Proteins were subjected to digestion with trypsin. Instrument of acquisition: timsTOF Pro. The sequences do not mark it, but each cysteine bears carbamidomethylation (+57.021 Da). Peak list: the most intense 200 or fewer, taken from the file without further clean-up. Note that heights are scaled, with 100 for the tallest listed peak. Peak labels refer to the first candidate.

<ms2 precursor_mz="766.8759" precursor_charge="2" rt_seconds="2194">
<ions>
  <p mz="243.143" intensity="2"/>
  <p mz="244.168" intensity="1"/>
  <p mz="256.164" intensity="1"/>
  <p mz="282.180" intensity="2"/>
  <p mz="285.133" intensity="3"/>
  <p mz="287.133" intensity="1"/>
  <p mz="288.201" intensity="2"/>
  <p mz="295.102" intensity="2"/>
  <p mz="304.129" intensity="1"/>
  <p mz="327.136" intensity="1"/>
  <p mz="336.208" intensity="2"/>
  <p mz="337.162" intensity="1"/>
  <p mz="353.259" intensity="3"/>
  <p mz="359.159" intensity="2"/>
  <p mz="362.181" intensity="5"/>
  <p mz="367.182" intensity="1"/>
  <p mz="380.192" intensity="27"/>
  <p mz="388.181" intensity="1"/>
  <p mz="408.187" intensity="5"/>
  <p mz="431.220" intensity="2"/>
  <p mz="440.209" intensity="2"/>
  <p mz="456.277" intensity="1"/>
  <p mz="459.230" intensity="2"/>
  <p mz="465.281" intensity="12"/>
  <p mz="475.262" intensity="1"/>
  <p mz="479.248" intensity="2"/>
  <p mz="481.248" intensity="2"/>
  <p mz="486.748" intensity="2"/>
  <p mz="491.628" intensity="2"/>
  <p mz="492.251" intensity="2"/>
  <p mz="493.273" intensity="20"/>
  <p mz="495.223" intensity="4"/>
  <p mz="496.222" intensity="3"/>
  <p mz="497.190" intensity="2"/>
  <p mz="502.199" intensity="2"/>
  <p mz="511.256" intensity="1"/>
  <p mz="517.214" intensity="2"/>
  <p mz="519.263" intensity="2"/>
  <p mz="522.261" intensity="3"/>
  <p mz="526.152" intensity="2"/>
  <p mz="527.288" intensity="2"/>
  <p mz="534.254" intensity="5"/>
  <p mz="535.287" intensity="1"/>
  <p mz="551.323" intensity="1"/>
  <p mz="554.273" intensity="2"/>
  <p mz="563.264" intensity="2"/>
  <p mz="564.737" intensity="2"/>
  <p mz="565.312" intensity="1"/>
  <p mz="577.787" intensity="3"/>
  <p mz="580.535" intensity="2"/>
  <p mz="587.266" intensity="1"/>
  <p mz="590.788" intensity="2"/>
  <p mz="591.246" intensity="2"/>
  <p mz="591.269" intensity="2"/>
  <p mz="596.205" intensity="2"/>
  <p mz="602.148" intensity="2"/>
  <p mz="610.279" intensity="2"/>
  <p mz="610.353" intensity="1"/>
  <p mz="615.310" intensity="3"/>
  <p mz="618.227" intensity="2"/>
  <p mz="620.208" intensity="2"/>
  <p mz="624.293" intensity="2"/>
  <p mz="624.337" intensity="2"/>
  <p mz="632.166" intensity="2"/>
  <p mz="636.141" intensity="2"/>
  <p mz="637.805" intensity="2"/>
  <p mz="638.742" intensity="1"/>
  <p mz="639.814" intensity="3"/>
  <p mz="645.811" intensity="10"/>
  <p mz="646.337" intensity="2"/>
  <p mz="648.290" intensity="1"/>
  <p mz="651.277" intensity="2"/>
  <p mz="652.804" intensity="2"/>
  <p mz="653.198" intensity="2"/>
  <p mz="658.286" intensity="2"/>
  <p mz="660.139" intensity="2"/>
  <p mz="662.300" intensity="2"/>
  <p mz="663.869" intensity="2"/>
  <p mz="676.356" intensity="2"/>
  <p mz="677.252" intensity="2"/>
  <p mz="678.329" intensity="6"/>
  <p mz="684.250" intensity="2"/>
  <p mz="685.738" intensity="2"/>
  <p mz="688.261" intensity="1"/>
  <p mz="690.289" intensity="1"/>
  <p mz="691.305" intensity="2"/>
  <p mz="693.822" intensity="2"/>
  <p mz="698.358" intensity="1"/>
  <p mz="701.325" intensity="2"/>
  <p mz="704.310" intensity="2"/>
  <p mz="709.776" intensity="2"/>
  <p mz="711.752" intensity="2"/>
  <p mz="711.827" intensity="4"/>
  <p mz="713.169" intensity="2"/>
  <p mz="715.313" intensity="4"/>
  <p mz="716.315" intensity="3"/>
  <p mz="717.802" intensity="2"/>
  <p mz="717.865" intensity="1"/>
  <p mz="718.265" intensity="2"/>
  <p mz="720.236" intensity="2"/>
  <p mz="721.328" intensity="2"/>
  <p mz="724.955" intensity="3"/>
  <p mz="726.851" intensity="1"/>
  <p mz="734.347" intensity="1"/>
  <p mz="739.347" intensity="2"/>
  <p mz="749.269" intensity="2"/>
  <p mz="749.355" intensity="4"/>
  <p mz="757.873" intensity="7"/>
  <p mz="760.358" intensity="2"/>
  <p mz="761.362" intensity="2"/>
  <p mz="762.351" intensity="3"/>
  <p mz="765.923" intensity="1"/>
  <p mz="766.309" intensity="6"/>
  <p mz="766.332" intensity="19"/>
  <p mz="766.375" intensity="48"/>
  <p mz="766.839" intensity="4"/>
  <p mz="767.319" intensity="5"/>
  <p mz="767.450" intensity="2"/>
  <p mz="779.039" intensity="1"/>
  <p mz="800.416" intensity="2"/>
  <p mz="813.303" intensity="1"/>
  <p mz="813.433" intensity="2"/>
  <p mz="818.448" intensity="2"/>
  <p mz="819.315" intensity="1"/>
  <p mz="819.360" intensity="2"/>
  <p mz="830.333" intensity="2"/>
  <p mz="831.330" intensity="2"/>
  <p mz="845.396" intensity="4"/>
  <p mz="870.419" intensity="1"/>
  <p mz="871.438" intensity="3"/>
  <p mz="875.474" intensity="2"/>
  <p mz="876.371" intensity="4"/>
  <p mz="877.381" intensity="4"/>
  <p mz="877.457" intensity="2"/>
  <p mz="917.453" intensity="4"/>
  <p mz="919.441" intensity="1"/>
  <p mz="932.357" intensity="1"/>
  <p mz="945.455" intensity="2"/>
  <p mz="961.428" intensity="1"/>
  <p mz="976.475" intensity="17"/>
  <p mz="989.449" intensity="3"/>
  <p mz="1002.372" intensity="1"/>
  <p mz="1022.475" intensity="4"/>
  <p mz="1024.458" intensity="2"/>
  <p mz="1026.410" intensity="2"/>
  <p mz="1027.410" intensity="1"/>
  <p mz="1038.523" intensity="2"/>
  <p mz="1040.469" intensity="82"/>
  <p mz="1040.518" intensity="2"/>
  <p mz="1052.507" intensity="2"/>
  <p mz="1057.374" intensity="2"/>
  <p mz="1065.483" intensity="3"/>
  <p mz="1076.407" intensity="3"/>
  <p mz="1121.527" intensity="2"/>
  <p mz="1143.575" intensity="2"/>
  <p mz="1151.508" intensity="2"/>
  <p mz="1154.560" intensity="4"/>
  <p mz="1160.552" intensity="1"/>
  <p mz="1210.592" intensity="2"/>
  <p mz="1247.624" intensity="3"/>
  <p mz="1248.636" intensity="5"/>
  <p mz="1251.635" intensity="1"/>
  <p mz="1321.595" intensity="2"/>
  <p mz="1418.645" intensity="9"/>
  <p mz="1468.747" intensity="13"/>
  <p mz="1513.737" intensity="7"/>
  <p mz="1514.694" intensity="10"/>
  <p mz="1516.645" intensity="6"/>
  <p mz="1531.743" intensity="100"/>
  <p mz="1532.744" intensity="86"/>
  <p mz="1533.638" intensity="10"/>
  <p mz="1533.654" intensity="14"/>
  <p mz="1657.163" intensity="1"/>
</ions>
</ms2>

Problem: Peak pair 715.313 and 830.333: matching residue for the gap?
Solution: The distance between the peaks is 115.020, which fits the residue mass of aspartate (D), 115.027.

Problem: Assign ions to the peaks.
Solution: y3 +M(+15.99)NK at 408.187; y4 +S at 495.223; y5 +Y at 658.286; y6 +G at 715.313; y7 +D at 830.333; y9 +PL at 1040.469; y11^2 +HI at 645.811; b3 +IEH at 380.192; b4 +I at 493.273; b7 +PLD at 818.448; b9 +GY at 1038.523; b12^2 +SM(+15.99)N at 693.822; y2-H2O at 243.143; y7-CH4SO at 766.332; y7-NH3 at 813.303; y9-CH4SO at 976.475; y12-H2O^2 at 701.325; b3-H2O at 362.181; b4-H2O at 475.262; b10-H2O^2 at 554.273; a4 at 465.281; prec-H2O^2 at 757.873; prec at 1532.744; y4 iso1 at 496.222; y6 iso1 at 716.315; y7 iso1 at 831.330

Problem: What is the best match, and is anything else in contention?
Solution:
#1 IEHIPLDGYSM(+15.99)NK	99%